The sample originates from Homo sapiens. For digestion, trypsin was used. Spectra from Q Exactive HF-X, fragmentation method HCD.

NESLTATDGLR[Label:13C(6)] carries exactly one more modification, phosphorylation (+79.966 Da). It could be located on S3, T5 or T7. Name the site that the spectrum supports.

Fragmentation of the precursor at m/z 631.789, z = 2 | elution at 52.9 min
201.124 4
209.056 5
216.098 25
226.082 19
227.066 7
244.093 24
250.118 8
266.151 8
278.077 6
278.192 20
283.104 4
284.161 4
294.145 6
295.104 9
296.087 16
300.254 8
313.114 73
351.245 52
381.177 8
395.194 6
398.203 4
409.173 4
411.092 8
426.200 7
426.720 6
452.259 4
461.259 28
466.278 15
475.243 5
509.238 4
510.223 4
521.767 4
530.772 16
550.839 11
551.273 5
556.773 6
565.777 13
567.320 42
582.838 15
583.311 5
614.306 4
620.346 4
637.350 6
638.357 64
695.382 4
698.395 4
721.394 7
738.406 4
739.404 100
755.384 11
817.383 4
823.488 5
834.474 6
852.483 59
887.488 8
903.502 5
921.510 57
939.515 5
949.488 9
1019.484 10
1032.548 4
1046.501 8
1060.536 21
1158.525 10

The site is S3, and the peptide is written NES[Phospho]LTATDGLR[Label:13C(6)]. With the modification on S3 there is a fit to b3 at 411.092, y7 at 739.404 and y8 at 852.483; with it on T5 there is not. When tested against y6 at 638.357, y7 at 739.404 and y8 at 852.483, the placement at S3 holds and the placement at T7 does not.

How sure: 99%
Peaks accounted for: 216.10 (a2), 226.08 (b2-H2O), 227.07 (b2-NH3), 244.09 (b2), 284.16 (y5^2+), 313.11 (b3-H3PO4), 351.25 (y3), 411.09 (b3), 426.20 (b4-H3PO4), 461.26 (y9-H3PO4^2+), 466.28 (y4), 567.32 (y5), 620.35 (y6-H2O), 638.36 (y6), 721.39 (y7-H2O), 739.40 (y7), 834.47 (y8-H2O), 852.48 (y8), 921.51 (y9-H3PO4), 1019.48 (y9)